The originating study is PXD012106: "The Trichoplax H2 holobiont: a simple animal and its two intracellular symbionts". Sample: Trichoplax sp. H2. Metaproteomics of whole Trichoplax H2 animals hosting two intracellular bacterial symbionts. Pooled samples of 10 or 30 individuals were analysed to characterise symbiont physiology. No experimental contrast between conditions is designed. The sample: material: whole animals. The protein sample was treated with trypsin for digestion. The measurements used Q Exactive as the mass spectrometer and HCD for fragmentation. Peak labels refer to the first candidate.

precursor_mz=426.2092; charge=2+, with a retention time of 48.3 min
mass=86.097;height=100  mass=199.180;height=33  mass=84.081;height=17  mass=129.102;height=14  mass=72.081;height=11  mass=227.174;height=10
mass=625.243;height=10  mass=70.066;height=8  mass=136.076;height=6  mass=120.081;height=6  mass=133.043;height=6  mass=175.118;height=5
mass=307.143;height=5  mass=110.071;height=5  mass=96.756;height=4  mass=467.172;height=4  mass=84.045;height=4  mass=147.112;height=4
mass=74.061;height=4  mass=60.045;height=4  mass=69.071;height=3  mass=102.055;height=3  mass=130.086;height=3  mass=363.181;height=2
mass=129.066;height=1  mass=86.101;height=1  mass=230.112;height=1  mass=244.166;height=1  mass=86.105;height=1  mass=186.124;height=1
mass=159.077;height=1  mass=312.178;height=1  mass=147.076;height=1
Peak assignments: imm. L/I 86.097, a2 199.180, imm. K-NH3 84.081, y1-H2O 129.102, b2 227.174, y5 625.243, imm. C(cam) 133.043, y2 307.143, y3 467.172, y1 147.112, imm. S 60.045, y1-NH3 130.086, internal-SA 159.077
ID: ILSAC[Carbamidomethyl]C[Carbamidomethyl]K (prob. 90%)
Molecular formula: C34H62N10O11S2
Calculated monoisotopic mass: 850.4041 Da
Precursor error: -0.3 ppm
From protein: Syntaxin-binding protein 1 (TRIADDRAFT_20443, B3RPC7)
Stretches of unproven order: S3-A4